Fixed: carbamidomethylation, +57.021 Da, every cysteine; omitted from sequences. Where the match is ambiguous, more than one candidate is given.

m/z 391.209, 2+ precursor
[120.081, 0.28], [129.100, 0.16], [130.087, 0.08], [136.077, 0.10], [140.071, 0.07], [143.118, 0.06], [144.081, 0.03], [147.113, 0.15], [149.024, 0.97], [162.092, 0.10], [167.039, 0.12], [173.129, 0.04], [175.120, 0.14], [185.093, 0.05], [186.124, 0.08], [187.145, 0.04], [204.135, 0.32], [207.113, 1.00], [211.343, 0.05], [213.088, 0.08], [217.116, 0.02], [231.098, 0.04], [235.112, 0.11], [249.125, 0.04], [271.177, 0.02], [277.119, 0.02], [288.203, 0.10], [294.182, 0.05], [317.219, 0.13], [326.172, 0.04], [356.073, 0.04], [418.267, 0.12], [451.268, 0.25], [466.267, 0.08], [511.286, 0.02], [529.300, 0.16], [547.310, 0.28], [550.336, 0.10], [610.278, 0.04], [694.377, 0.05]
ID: SFETIGK (prob. 0.99)
PTMs: none; Chemical formula: C35H56N8O12; Theoretical neutral mass: 780.4018 Da; Matched intensity: 50%; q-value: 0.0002; Protein's organism: Brucella abortus; Measured neutral mass: 780.403 Da; Order taken from the database: none
Annotation: 120.08 = imm F, 130.09 = y_1-NH3, 147.11 = y_1, 186.12 = y_2-H2O, 204.14 = y_2, 207.11 = a_2, 213.09 = int ET-H2O, 231.10 = int ET, 249.13 = int FE-CO, 277.12 = int FE, 317.22 = y_3, 418.27 = y_4, 529.30 = y_5-H2O, 547.31 = y_5, 694.38 = y_6

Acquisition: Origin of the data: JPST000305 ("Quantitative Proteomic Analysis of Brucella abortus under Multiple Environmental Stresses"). Taxon: Brucella abortus. Sample details: strain: 104-M; material: cells. The digestion used trypsin. Analysis was carried out on Q Exactive.